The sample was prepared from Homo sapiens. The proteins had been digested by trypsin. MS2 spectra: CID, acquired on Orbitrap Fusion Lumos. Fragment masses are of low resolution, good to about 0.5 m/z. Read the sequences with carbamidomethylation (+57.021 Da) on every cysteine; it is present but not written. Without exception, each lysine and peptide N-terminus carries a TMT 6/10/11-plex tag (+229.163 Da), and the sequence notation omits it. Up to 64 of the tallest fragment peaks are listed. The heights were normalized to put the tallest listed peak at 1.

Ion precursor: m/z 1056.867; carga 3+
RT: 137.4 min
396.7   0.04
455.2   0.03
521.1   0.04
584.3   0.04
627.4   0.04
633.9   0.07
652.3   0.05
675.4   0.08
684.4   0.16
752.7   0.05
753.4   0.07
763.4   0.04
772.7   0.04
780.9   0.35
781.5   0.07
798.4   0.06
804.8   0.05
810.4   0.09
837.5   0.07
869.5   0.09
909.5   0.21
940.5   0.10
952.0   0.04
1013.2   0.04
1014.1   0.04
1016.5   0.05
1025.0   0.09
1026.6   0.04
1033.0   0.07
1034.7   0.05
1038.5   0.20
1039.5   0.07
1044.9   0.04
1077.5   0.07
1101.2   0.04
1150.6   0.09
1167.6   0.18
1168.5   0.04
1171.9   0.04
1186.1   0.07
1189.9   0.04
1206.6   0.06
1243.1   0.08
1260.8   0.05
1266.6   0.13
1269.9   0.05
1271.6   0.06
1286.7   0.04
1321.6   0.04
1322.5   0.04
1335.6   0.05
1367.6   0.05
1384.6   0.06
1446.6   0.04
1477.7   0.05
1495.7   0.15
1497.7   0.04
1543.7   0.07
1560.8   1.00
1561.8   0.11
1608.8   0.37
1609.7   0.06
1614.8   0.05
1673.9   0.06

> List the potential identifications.
- YQMTGVEEVTQIPQEEHAANGPELLR: very high

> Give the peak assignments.
- y5, 627.4
- b3, 652.3
- y6, 684.4
- b4, 753.4
- y14^2+, 780.9
- y7, 798.4
- b5, 810.4
- y15^2+, 837.5
- y8, 869.5
- b6, 909.5
- y9, 940.5
- y17^2+, 952.0
- b7, 1038.5
- b7 isotope, 1039.5
- y10, 1077.5
- b18^2+, 1150.6
- b8, 1167.6
- b8 isotope, 1168.5
- b19^2+, 1186.1
- y11, 1206.6
- b20^2+, 1243.1
- b9, 1266.6
- b21^2+, 1271.6
- y12, 1335.6
- b10, 1367.6
- b23^2+, 1384.6
- b11-18, 1477.7
- b11, 1495.7
- b25^2+, 1497.7
- y14-17, 1543.7
- y14, 1560.8
- y14 isotope, 1561.8
- b12, 1608.8
- b12 isotope, 1609.7
- y15, 1673.9

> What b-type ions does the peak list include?
b3, b4, b5, b6, b7, b8, b9, b10, b11, b12, b18, b19, b20, b21, b23 and b25.

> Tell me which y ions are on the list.
y5, y6, y7, y8, y9, y10, y11, y12, y14, y15 and y17.